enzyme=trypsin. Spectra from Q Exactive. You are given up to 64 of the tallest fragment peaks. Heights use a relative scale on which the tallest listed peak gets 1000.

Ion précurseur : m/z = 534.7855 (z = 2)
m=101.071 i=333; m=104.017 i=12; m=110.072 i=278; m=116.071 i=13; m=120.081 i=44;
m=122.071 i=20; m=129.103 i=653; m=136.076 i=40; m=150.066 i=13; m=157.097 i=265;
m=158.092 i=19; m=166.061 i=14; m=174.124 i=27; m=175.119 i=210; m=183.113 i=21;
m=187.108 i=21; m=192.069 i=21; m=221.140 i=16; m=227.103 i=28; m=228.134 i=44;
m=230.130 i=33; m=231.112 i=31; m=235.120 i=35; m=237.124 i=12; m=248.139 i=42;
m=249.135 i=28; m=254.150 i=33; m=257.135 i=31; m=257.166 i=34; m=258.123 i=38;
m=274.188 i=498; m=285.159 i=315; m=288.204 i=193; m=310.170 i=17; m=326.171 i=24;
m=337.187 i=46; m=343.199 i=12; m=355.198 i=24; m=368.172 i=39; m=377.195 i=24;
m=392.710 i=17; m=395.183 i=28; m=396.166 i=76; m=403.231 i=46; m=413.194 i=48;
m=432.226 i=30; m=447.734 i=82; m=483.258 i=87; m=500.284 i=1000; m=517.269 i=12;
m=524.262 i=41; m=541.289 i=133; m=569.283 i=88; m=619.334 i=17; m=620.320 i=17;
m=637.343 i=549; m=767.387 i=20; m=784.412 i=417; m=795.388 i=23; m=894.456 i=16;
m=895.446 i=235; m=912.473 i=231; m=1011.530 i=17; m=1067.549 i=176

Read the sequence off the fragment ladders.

For precursor m/z 534.7855 and charge 2+: neutral mass 1067.556 Da.

For the y series, read from the C-terminus and start from water plus a proton (19.018):
y1 175.119: +156.101 = R
y2 274.188: +99.069 = V
y3 403.231: +129.043 = E
y4 500.284: +97.053 = P
y5 637.343: +137.059 = H
y6 784.412: +147.069 = F
y7 912.473: +128.061 = Q
y8 1011.530: +99.057 = V
From the final y ion to the whole peptide (MH+): 57.03 = G

b series, N-terminal residue first, counted from a proton (1.007):
b? 157.097: +156.090 = tentatively R, or G + V, order unknown
b? 285.159: +128.062 = Q
b? 432.226: +147.067 = F
b? 569.283: +137.057 = H
b? 795.388: +226.105 = tentatively E + P, order unknown
b? 894.456: +99.068 = V
Beyond the last b ion, up to the whole peptide (MH+, less water): 156.10 = R

The peptide that matches is GVQFHPEVR, with a calculated mass of 1067.551 Da.

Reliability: very strong
Annotated peaks: 101.071 is immonium Q | 110.072 is immonium H | 120.081 is immonium F | 129.103 is a2 | 157.097 is b2 | 158.092 is y1-NH3 | 175.119 is y1 | 227.103 is internal PE | 228.134 is internal VQ | 235.120 is internal HP | 274.188 is y2 | 285.159 is b3 | 310.170 is y5-H2O²⁺ | 326.171 is internal PEV | 392.710 is y6²⁺ | 403.231 is y3 | 413.194 is internal QFH | 432.226 is b4 | 483.258 is y4-NH3 | 500.284 is y4 | 541.289 is a5 | 569.283 is b5 | 619.334 is y5-H2O | 620.320 is y5-NH3 | 637.343 is y5 | 767.387 is y6-NH3 | 784.412 is y6 | 795.388 is b7 | 894.456 is b8 | 895.446 is y7-NH3 | 912.473 is y7 | 1011.530 is y8